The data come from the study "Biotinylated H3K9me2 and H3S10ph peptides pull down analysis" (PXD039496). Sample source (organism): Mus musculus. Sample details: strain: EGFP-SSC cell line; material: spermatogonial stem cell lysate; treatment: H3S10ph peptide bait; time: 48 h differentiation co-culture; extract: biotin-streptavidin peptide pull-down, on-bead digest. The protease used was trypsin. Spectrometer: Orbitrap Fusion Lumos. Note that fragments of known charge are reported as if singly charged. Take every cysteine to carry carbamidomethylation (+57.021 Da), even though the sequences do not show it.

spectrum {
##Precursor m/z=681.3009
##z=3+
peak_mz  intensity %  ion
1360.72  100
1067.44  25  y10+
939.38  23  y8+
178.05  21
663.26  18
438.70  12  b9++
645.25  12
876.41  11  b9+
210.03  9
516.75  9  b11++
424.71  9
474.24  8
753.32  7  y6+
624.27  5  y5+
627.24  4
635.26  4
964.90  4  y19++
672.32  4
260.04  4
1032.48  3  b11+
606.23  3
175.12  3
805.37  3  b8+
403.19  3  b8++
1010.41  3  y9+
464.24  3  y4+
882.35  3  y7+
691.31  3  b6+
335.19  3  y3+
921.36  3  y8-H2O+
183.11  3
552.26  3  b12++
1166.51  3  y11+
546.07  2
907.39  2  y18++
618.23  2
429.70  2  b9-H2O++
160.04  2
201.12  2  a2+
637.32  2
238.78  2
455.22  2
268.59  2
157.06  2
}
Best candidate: LDSTHHGGAVGAGEECESTK
Match probability: 0.99
Formula: C81H128N26O34S | Error: +0.1 ppm | Intensity explained: 38% | Backbone bonds with an ion: 13 of 19 | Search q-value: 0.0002 | Residues the ladder does not order: S3-H6, S18-K20